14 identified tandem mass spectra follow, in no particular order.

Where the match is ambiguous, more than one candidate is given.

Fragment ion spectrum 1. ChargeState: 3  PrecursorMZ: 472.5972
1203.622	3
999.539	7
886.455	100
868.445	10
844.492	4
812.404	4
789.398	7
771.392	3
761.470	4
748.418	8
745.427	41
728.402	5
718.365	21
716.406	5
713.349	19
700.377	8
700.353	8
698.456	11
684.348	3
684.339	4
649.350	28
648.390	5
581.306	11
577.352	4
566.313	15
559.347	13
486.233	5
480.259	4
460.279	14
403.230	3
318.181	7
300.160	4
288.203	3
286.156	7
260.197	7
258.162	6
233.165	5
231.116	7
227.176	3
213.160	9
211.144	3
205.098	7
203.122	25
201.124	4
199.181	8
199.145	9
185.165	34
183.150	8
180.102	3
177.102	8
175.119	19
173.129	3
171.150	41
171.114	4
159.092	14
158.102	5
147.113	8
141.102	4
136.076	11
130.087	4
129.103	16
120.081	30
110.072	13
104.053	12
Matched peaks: 110.072 = immonium H, 120.081 = immonium F, 175.119 = y1, 185.165 = a2, 213.160 = b2, 318.181 = internal LGF, 480.259 = y4, 581.306 = y5, 700.353 = y6-H2O, 718.365 = y6, 771.392 = y7-H2O, 789.398 = y7, 868.445 = y8-H2O, 886.455 = y8, 999.539 = y9, 1203.622 = y11
Best candidate: VLGFIPAHTFSAR
Chance of being right: 0.99
Error: -1.7 ppm
Intensity explained: 39%
Source protein: Rhomboid-like protein (Tb08.26N11.210, Q582A1)

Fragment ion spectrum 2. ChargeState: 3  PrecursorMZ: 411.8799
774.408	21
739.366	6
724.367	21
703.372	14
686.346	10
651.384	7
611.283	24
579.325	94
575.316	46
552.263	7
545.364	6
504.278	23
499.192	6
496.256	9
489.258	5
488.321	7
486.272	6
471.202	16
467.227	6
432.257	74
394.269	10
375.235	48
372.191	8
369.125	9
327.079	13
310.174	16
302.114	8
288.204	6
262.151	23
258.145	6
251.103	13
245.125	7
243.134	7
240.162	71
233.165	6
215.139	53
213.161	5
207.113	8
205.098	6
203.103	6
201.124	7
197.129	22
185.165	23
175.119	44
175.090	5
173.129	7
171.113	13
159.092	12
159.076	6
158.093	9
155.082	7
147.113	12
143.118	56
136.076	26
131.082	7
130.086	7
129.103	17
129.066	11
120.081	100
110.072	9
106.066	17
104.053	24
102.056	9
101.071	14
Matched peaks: 101.071 = immonium Q, 102.056 = immonium E, 104.053 = immonium M, 143.118 = a2, 158.093 = y1-NH3, 171.113 = b2, 175.119 = y1, 258.145 = b3, 288.204 = y2, 375.235 = y3, 486.272 = y4-H2O, 504.278 = y4, 575.316 = y5, 686.346 = y6-NH3, 703.372 = y6, 774.408 = y7
Best candidate: GLSAMAQAESLR
Chance of being right: 0.99
Error: -0.4 ppm
Intensity explained: 29%

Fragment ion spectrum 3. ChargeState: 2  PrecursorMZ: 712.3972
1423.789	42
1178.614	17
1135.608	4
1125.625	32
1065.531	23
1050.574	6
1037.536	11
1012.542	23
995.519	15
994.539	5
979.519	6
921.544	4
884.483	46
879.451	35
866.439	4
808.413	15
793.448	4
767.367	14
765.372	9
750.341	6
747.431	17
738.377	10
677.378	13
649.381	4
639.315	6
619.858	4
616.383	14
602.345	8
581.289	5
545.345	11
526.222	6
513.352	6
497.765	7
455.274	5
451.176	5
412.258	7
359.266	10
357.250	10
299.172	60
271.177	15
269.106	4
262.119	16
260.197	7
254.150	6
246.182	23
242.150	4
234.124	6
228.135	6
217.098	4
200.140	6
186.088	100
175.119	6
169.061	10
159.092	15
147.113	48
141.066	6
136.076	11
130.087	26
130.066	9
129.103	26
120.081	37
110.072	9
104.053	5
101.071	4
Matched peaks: 101.071 = immonium Q, 104.053 = immonium M, 110.072 = immonium H, 129.103 = y1-H2O, 130.087 = y1-NH3, 147.113 = y1, 159.092 = immonium W, 169.061 = b2-NH3, 186.088 = b2, 200.140 = internal NI-CO, 228.135 = internal NI, 242.150 = internal LQ, 246.182 = y2, 269.106 = internal HM, 271.177 = a3, 299.172 = b3, 359.266 = y3, 412.258 = b4, 526.222 = internal HMAW, 545.345 = y4, 616.383 = y5, 619.858 = y10++, 649.381 = a6, 677.378 = b6, 747.431 = y6, 808.413 = b7, 879.451 = b8, 884.483 = y7, 995.519 = y8-NH3, 1012.542 = y8, 1037.536 = a9, 1065.531 = b9, 1125.625 = y9, 1178.614 = b10, 1423.789 = prec
Best candidate: ANILQHMAWLVK
Chance of being right: 0.99
Error: -0.5 ppm
Intensity explained: 75%
Source protein: Metacaspase (Tb11.02.0730, Q386I9)

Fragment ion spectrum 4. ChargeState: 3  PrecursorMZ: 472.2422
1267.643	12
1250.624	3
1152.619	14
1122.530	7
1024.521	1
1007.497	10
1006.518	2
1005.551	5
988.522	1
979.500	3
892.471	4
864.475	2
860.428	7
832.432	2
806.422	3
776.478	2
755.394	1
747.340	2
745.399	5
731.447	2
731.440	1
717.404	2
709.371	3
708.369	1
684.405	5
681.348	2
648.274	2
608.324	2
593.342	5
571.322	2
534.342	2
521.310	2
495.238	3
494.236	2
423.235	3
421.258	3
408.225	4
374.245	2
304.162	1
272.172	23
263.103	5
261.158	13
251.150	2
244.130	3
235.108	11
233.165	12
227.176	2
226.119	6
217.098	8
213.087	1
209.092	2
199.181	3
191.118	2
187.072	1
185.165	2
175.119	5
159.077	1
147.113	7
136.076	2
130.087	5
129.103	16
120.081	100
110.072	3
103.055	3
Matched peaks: 120.081 = immonium F, 129.103 = y1-H2O, 130.087 = y1-NH3, 147.113 = y1, 235.108 = a2, 244.130 = y2-NH3, 261.158 = y2, 263.103 = b2, 408.225 = y3, 521.310 = y4, 776.478 = y6, 979.500 = a8, 988.522 = y8-NH3, 1005.551 = y8, 1007.497 = b8, 1152.619 = y9, 1250.624 = y10-NH3, 1267.643 = y10
Best candidate: FDFNDRVLFNK
Chance of being right: 0.99
Error: +0.5 ppm
Intensity explained: 57%
Source protein: Sodium stibogluconate resistance protein (Tb07.27E10.660, Q57ZF5)

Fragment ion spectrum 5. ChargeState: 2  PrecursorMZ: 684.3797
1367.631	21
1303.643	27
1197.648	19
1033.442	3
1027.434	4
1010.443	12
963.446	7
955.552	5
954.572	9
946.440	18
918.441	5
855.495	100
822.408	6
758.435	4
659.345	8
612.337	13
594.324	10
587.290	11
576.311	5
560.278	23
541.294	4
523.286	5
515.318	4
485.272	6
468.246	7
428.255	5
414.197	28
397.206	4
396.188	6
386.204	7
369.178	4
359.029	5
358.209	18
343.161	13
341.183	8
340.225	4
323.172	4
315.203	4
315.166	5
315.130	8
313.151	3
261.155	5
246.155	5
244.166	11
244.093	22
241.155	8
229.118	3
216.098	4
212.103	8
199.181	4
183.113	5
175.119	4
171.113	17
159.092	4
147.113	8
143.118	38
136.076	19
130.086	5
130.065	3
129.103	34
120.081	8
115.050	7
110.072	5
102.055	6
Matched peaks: 102.055 = immonium E, 129.103 = y1-H2O, 130.086 = y1-NH3, 143.118 = a2, 147.113 = y1, 171.113 = b2, 244.093 = internal GGE, 244.166 = y2, 315.203 = y3, 341.183 = internal PATA, 343.161 = internal VGGE, 386.204 = a5, 396.188 = b5-H2O, 397.206 = internal EVPA, 414.197 = b5, 428.255 = y9++, 515.318 = y5, 758.435 = y8, 855.495 = y9, 954.572 = y10, 1197.648 = y13
Best candidate: AVGGEVPATASLAPK
Chance of being right: 0.99
Error: -0.6 ppm
Intensity explained: 51%

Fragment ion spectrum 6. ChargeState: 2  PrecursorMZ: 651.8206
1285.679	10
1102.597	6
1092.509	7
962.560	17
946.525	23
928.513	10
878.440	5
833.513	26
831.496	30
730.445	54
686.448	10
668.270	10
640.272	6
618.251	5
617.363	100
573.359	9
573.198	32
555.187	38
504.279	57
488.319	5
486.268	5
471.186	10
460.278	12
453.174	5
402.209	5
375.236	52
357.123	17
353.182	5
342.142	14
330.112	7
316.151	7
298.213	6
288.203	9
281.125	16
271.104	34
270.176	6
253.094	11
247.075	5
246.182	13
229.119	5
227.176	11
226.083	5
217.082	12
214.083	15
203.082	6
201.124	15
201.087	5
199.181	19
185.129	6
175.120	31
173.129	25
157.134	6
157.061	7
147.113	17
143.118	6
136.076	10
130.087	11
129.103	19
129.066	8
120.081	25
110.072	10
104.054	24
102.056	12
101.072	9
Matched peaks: 101.072 = immonium Q, 102.056 = immonium E, 104.054 = immonium M, 173.129 = internal SL-CO, 175.120 = y1, 199.181 = internal LL-CO, 201.124 = internal SL, 217.082 = internal DT, 226.083 = b2, 227.176 = internal LL, 247.075 = internal MD, 288.203 = y2, 357.123 = b3, 375.236 = y3, 486.268 = y4-H2O, 504.279 = y4, 555.187 = b5-H2O, 573.198 = b5, 617.363 = y5, 668.270 = b6-H2O, 730.445 = y6, 831.496 = y7, 928.513 = y8-H2O, 946.525 = y8
Best candidate: (pyro)-QNMDTLLESLR
Chance of being right: 0.99
Error: -1.5 ppm
Intensity explained: 59%
Source protein: Kinesin-like protein (Tb08.26A17.630, Q57XC6)

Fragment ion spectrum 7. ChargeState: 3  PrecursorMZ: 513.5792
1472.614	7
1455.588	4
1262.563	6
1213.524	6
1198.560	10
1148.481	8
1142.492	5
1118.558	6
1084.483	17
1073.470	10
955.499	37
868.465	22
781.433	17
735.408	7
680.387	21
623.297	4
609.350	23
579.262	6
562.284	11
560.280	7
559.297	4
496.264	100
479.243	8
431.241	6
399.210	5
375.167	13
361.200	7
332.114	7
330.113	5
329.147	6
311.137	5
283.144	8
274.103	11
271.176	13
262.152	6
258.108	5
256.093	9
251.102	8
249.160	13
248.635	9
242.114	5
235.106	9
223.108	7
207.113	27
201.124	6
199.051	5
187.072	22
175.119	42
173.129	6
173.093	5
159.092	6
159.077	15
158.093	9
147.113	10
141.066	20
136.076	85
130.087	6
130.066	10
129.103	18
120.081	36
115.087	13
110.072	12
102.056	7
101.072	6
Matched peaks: 110.072 = immonium H, 120.081 = immonium F, 136.076 = immonium Y, 158.093 = y1-NH3, 159.077 = a2, 173.093 = internal TA, 175.119 = y1, 187.072 = b2, 223.108 = internal YS-CO, 248.635 = y4++, 251.102 = internal YS, 256.093 = b3-H2O, 262.152 = y2, 274.103 = b3, 283.144 = internal FY-CO, 311.137 = internal FY, 399.210 = y3, 496.264 = y4, 609.350 = y5, 680.387 = y6, 781.433 = y7, 868.465 = y8, 955.499 = y9, 1118.558 = y10
Best candidate: ADSFYSSTALPHSR
Chance of being right: 0.99
Error: -0.2 ppm
Intensity explained: 60%
Source protein: DAGKc domain-containing protein (Tb07.27M11.420, Q57WS6)

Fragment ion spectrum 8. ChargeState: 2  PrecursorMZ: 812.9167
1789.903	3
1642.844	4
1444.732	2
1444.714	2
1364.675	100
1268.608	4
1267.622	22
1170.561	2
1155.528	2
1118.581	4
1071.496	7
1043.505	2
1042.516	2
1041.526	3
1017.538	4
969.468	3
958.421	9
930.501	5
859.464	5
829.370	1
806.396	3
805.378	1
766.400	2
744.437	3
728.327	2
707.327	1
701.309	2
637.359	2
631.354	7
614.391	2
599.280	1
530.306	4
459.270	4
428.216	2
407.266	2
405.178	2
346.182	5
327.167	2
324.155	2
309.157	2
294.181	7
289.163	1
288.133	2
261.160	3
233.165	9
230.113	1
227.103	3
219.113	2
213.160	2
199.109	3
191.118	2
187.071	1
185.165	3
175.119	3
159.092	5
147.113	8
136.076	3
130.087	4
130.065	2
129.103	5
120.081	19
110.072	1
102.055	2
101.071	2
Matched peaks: 101.071 = immonium Q, 102.055 = immonium E, 120.081 = immonium F, 129.103 = y1-H2O, 130.087 = y1-NH3, 147.113 = y1, 199.109 = internal PE-CO, 227.103 = internal PE, 233.165 = a2, 261.160 = b2, 294.181 = y2, 324.155 = internal PPE, 405.178 = internal EFQ, 407.266 = y3, 599.280 = internal PPEFQ, 637.359 = y5, 728.327 = internal PPEFQE, 766.400 = y6, 1041.526 = y8, 1170.561 = y9, 1267.622 = y10, 1364.675 = y11
Best candidate: FLPPEFQETELFK
Chance of being right: 0.99
Error: +0.2 ppm
Intensity explained: 62%
Source protein: RNA-binding protein, putative (Tb08.29H22.860, Q57VZ0)

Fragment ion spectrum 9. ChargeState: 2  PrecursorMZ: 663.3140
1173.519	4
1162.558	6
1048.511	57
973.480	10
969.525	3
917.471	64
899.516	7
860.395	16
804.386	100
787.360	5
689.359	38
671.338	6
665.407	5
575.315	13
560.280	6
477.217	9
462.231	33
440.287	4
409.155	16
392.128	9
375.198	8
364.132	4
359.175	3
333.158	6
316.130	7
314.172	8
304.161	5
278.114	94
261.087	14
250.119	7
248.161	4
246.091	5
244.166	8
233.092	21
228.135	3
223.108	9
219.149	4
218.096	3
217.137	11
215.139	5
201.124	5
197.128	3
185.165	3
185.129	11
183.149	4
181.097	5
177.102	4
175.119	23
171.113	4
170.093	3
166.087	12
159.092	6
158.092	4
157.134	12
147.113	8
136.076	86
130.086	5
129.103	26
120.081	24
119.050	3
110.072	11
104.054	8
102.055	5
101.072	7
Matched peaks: 102.055 = immonium E, 104.054 = immonium M, 136.076 = immonium Y, 158.092 = y1-NH3, 175.119 = y1, 201.124 = internal IS, 218.096 = internal NM-CO, 228.135 = internal NI, 246.091 = internal NM, 250.119 = a2, 261.087 = b2-NH3, 278.114 = b2, 304.161 = y2, 359.175 = internal NMI, 375.198 = y3, 392.128 = b3-NH3, 409.155 = b3, 462.231 = y4, 575.315 = y5, 689.359 = y6, 787.360 = y7-NH3, 804.386 = y7, 917.471 = y8, 1048.511 = y9, 1162.558 = y10
Best candidate: YNMIDNISAER
Chance of being right: 0.99
Error: +4.0 ppm
Intensity explained: 67%
Source protein: Rac serine-threonine kinase, putative (Tb06.4M18.630, Q584T1)

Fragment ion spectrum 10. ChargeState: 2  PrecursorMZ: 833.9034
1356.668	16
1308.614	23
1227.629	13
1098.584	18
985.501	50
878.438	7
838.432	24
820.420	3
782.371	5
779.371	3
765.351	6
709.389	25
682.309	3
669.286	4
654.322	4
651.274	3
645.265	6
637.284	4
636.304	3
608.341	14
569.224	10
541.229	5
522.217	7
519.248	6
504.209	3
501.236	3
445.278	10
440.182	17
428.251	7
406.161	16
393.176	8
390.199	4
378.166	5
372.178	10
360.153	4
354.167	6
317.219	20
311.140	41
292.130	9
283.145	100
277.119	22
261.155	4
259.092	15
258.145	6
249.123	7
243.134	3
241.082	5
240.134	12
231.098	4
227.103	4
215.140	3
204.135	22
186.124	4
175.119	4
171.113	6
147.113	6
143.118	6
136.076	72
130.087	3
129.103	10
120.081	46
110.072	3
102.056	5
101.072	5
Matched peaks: 101.072 = immonium Q, 102.056 = immonium E, 120.081 = immonium F, 129.103 = y1-H2O, 130.087 = y1-NH3, 136.076 = immonium Y, 143.118 = internal IG-CO, 147.113 = y1, 171.113 = internal IG, 186.124 = y2-H2O, 204.135 = y2, 215.140 = internal EL-CO, 231.098 = internal ET, 241.082 = internal EE-H2O, 243.134 = internal EL, 249.123 = internal FE-CO, 259.092 = internal EE, 277.119 = internal FE, 283.145 = a2, 292.130 = internal YQ, 311.140 = b2, 317.219 = y3, 354.167 = internal EEL-H2O, 360.153 = internal FET-H2O, 372.178 = internal EEL, 378.166 = internal FET, 393.176 = internal TYQ, 406.161 = internal FEE, 428.251 = y4-NH3, 440.182 = b3, 445.278 = y4, 519.248 = internal FEEL, 522.217 = internal ETYQ, 541.229 = a4, 569.224 = b4, 608.341 = y5, 682.309 = b5, 709.389 = y6, 820.420 = y7-H2O, 838.432 = y7, 985.501 = y8, 1098.584 = y9, 1227.629 = y10, 1356.668 = y11
Best candidate: YFEELFETYQIGK
Chance of being right: 0.99
Error: -0.2 ppm
Intensity explained: 86%
Source protein: Activator of Hsp90 ATPase AHSA1-like N-terminal domain-containing protein (Tb10.61.3210, Q388M8)

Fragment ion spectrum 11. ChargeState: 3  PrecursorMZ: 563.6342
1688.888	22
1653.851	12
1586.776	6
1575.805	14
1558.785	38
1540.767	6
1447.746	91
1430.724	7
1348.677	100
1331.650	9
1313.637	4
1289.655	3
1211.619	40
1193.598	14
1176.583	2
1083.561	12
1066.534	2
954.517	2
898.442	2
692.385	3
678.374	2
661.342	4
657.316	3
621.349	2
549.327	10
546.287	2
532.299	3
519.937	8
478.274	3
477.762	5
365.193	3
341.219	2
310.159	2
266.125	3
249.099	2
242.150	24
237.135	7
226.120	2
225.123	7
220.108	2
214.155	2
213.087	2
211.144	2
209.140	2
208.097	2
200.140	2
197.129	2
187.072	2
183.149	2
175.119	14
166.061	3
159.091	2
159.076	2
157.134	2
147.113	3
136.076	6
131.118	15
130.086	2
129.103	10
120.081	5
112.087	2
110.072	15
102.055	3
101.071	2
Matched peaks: 101.071 = immonium Q, 102.055 = immonium E, 110.072 = immonium H, 112.087 = immonium R-NH3, 120.081 = immonium F, 136.076 = immonium Y, 175.119 = y1, 209.140 = internal VH-CO, 214.155 = a2, 225.123 = b2-NH3, 237.135 = internal VH, 242.150 = b2, 266.125 = internal HQ, 341.219 = b3, 365.193 = internal QVH, 477.762 = y7++, 478.274 = b4, 532.299 = y4-NH3, 549.327 = y4, 661.342 = y5-NH3, 678.374 = y5, 898.442 = b7, 954.517 = y7, 1066.534 = y8-NH3, 1083.561 = y8, 1193.598 = b10-H2O, 1331.650 = y10-NH3, 1348.677 = y10, 1430.724 = y11-NH3, 1447.746 = y11, 1558.785 = y12-NH3, 1575.805 = y12, 1688.888 = prec
Best candidate: LQVHQEYLEAFRR
Chance of being right: 0.99
Error: +0.8 ppm
Intensity explained: 74%

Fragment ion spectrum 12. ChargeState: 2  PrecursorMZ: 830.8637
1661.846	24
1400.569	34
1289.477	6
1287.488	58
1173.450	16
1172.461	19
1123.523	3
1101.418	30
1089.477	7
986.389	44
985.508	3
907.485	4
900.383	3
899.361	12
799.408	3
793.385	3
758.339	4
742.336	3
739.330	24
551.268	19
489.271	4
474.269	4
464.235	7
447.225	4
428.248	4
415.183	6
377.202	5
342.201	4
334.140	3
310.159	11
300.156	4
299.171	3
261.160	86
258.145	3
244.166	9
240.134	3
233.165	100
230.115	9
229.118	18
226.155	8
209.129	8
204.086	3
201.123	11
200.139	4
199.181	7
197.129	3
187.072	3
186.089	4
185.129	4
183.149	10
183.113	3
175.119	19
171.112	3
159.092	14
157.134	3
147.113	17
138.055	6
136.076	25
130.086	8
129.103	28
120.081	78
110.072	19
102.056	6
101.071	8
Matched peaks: 102.056 = immonium E, 120.081 = immonium F, 129.103 = y1-H2O, 130.086 = y1-NH3, 147.113 = y1, 187.072 = internal DA, 201.123 = internal LD-CO, 229.118 = internal LD, 233.165 = a2, 258.145 = y2-H2O, 261.160 = b2, 300.156 = internal LDA, 342.201 = internal LLD, 377.202 = y3, 415.183 = internal LDAD, 464.235 = y4, 489.271 = b4, 551.268 = y5, 739.330 = y7, 899.361 = y8, 986.389 = y9, 1101.418 = y10, 1172.461 = y11, 1287.488 = y12, 1400.569 = y13
Best candidate: FLLDADSC(cam)GMSSTEK
Chance of being right: 0.99
Error: +0.5 ppm
Intensity explained: 69%
Source protein: WW domain-containing protein (Tb08.5H5.350, Q57UK1)

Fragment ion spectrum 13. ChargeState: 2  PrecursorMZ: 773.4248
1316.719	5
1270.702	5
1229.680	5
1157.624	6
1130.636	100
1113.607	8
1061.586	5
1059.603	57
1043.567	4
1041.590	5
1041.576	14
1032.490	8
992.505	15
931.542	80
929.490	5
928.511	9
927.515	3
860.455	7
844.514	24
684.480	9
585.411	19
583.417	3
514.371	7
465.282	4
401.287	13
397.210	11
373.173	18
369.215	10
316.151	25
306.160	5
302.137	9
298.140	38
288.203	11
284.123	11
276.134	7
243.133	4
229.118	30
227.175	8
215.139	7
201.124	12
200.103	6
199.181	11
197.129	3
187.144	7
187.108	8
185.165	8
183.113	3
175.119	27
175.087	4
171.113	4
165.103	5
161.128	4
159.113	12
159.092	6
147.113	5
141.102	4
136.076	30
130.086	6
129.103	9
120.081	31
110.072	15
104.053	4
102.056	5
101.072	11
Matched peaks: 101.072 = immonium Q, 159.113 = internal SV-CO, 171.113 = internal VA, 175.119 = y1, 187.108 = internal SV, 199.181 = internal LL-CO, 200.103 = internal AQ, 201.124 = a2, 227.175 = internal LL, 229.118 = b2, 284.123 = internal DSV-H2O, 288.203 = y2, 298.140 = b3-H2O, 302.137 = internal DSV, 316.151 = b3, 373.173 = internal DSVA, 397.210 = b4-H2O, 401.287 = y3, 514.371 = y4, 585.411 = y5, 684.480 = y6, 844.514 = y7, 931.542 = y8, 1041.590 = y9-H2O, 1059.603 = y9, 1113.607 = y10-NH3, 1130.636 = y10
Best candidate: IDSVAQSC(cam)VALLLR isolated at M+1
Chance of being right: 0.90
Intensity explained: 67%

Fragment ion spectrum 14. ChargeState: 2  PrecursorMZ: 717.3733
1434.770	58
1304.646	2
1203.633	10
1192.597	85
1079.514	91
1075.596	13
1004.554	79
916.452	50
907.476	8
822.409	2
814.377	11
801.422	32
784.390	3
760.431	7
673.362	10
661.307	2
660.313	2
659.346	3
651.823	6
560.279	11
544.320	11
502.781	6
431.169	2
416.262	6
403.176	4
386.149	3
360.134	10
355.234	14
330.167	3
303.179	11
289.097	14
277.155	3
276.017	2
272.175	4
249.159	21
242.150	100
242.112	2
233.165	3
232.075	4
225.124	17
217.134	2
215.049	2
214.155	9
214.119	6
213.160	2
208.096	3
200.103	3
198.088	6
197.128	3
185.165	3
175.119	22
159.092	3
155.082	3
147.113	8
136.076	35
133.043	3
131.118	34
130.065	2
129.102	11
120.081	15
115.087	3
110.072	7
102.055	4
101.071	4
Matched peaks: 101.071 = immonium Q, 102.055 = immonium E, 136.076 = immonium Y, 175.119 = y1, 214.155 = a2, 225.124 = b2-NH3, 242.150 = b2, 249.159 = internal IY-CO, 277.155 = internal IY, 303.179 = y2, 355.234 = b3, 416.262 = y3, 544.320 = y4, 651.823 = y10-H2O++, 673.362 = y5, 784.390 = y6-NH3, 801.422 = y6, 916.452 = y7, 1079.514 = y8, 1192.597 = y9
Best candidate: LQIYDQEQIQR
Chance of being right: 0.99
Error: +0.7 ppm
Intensity explained: 58%
Source protein: Proteasome subunit alpha type-5 (Q9XZG5)

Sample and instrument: The sample was taken from Trypanosoma brucei. Proteins were subjected to digestion with trypsin. MS used: Q Exactive. Peaks come from MaxQuant's processed lists, in which most multiply charged fragments are given as 1+.